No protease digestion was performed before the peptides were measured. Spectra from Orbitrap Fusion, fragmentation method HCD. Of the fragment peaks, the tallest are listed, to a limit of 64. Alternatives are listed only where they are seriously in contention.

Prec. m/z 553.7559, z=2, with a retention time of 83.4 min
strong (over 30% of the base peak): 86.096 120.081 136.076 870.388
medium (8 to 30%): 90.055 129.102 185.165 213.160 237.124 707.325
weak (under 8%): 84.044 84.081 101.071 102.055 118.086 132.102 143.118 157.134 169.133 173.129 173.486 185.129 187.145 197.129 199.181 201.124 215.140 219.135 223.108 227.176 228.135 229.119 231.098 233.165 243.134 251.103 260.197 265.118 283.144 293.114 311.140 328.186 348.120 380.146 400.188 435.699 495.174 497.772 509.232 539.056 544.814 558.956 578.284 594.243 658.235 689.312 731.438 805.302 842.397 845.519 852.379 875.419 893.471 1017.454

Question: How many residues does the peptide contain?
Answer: 9 residues.

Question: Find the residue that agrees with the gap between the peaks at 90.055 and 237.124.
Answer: Observed 147.069, residue mass 147.068, matched to phenylalanine (F).

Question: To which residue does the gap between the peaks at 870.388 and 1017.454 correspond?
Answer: The residue matching the gap of 147.066 is phenylalanine (F), residue mass 147.068.

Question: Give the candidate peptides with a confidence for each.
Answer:
#1 VLDSYEYFA, 99%

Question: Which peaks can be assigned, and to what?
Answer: y1 90.055, y2 237.124, y3 400.188, b2 213.160, b3 328.186, b5 578.284, b6 707.325, b7 870.388, b8 1017.454, b6-H2O 689.312, b7-H2O 852.379, a2 185.165, a7 842.397, internal LD-CO 201.124, internal SY-CO 223.108, internal LD 229.119, internal SY 251.103, internal YE-CO 265.118, internal YF-CO 283.144, internal YE 293.114, internal YF 311.140, internal SYE 380.146, internal DSYE 495.174, imm E-H2O 84.044, imm L/I 86.096, imm E 102.055, imm F 120.081, imm Y 136.076